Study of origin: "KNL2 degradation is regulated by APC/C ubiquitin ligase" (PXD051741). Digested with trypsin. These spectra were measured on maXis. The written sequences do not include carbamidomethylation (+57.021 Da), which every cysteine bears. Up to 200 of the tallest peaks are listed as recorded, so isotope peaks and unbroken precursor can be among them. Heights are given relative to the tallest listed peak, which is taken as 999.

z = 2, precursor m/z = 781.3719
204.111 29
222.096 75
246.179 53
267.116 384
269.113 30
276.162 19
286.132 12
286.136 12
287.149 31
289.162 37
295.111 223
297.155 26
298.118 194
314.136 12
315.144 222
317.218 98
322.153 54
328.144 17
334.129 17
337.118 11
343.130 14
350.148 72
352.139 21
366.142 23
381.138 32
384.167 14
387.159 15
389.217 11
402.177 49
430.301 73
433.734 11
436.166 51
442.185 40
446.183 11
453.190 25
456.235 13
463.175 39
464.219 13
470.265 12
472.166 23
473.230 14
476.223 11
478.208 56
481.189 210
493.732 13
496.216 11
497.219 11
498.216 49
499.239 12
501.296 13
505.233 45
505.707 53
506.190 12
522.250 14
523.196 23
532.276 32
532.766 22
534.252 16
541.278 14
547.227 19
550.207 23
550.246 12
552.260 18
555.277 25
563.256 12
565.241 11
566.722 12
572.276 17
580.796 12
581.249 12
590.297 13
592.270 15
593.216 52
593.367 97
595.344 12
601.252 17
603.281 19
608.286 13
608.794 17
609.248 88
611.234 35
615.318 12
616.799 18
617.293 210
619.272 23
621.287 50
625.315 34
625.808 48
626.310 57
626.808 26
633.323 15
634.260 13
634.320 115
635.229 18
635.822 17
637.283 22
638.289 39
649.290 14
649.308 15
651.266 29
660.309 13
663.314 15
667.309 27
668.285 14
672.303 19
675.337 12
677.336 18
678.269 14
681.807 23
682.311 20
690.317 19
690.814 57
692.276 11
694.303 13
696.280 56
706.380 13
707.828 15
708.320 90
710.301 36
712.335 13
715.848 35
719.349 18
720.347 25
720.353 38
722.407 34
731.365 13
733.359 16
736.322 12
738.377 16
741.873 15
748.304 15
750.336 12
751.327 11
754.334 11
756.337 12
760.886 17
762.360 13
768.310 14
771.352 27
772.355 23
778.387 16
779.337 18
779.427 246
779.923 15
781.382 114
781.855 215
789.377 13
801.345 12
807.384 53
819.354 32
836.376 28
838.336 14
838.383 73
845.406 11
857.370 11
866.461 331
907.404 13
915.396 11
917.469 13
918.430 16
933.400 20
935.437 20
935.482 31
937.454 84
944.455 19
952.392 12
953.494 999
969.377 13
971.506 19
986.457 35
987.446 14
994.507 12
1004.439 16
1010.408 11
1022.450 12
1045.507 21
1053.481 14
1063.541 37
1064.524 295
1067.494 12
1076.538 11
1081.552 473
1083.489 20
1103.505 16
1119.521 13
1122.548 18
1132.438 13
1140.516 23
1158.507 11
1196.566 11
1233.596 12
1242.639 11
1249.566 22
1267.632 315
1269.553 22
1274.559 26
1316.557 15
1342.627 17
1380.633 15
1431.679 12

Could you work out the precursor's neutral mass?
1560.729 Da, which is the difference m/z − 1.00728 multiplied by 2.

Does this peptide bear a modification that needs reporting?
None.

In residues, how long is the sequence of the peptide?
Peptide length = 13 residues.

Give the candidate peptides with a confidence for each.
MYWQSSGEYLAVK
Posterior probability: 0.99

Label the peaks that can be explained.
246.18 is y2; 267.12 is a2; 287.15 is WQ-CO internal; 295.11 is b2; 315.14 is WQ internal; 317.22 is y3; 322.15 is YW-CO internal; 350.15 is YW internal; 384.17 is WQS-H2O internal; 402.18 is WQS internal; 430.30 is y4; 433.73 is y8^2; 453.19 is a3; 463.18 is b3-H2O; 478.21 is YWQ internal; 481.19 is b3; 532.28 is y10-H2O^2; 532.77 is y10-NH3^2; 541.28 is y10^2; 565.24 is YWQS internal; 581.25 is a4; 593.37 is y5; 609.25 is b4; 625.32 is y11-H2O^2; 625.81 is y11-NH3^2; 626.31 is y11-NH3^2 iso1; 626.81 is y11-NH3^2 iso2; 634.32 is y11^2; 668.29 is a5; 678.27 is b5-H2O; 696.28 is b5; 715.85 is y12^2; 722.41 is y6; 779.43 is y7; 866.46 is y8; 935.48 is y9-H2O; 953.49 is y9; 969.38 is b8; 1063.54 is y10-H2O; 1064.52 is y10-NH3; 1081.55 is y10; 1132.44 is b9; 1267.63 is y11; 1316.56 is b11

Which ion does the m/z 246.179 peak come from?
The peak at m/z 246.179 is assigned to y2, which represents the last 2 residues (VK), charge 1+.

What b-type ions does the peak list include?
b2, b3, b4, b5, b8, b9 and b11.

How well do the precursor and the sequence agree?
Against the calculated m/z of 781.3714, the error is +0.6 ppm.